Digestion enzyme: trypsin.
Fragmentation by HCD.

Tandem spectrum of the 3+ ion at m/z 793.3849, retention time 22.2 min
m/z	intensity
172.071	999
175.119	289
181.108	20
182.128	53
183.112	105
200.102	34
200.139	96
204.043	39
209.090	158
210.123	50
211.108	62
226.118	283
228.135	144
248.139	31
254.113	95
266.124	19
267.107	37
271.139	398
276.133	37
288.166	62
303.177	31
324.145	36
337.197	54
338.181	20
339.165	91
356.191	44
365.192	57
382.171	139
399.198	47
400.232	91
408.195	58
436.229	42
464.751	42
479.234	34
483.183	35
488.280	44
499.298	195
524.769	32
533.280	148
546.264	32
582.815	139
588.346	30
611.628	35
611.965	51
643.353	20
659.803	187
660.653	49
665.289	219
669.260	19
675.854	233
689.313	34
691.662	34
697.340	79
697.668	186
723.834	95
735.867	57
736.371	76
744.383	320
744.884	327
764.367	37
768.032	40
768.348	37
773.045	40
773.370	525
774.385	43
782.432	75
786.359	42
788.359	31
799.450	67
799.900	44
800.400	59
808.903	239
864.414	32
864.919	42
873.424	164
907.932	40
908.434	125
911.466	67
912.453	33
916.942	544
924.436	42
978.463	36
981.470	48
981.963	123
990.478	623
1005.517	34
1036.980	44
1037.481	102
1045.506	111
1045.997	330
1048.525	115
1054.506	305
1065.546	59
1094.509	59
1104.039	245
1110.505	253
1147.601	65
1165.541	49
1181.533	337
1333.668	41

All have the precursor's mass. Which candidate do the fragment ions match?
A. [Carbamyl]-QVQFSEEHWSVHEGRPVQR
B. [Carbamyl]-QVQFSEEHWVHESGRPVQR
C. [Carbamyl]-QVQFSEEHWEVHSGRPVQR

B.

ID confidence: firm
Annotation: {"172.071": "b1", "175.119": "y1", "200.139": "int. VQ-28", "228.135": "int. VQ", "248.139": "int. QF-28", "254.113": "b2-17", "267.107": "int. EH", "271.139": "b2", "276.133": "int. QF", "303.177": "y2", "324.145": "int. HW", "382.171": "b3-17", "399.198": "b3", "400.232": "y7^2", "464.751": "y8^2", "483.183": "int. SEEH", "499.298": "y4", "524.769": "y9-17^2", "533.280": "y9^2", "546.264": "b4", "582.815": "y10^2", "660.653": "y16^3", "675.854": "y11^2", "735.867": "y12-17^2", "736.371": "y12-17^2 isotope", "744.383": "y12^2", "744.884": "y12^2 isotope", "782.432": "y7-17", "799.450": "y7", "799.900": "y13-18^2", "800.400": "y13-18^2 isotope", "808.903": "y13^2", "864.414": "y14-18^2", "864.919": "y14-17^2", "873.424": "y14^2", "907.932": "y15-18^2", "908.434": "y15-17^2", "911.466": "y8-17", "916.942": "y15^2", "981.470": "y16-18^2", "981.963": "y16-17^2", "990.478": "y16^2", "1045.506": "y17-18^2", "1045.997": "y17-17^2", "1048.525": "y9-17", "1054.506": "y17^2", "1065.546": "y9", "1104.039": "y18^2", "1147.601": "y10-17", "1333.668": "y11-17"}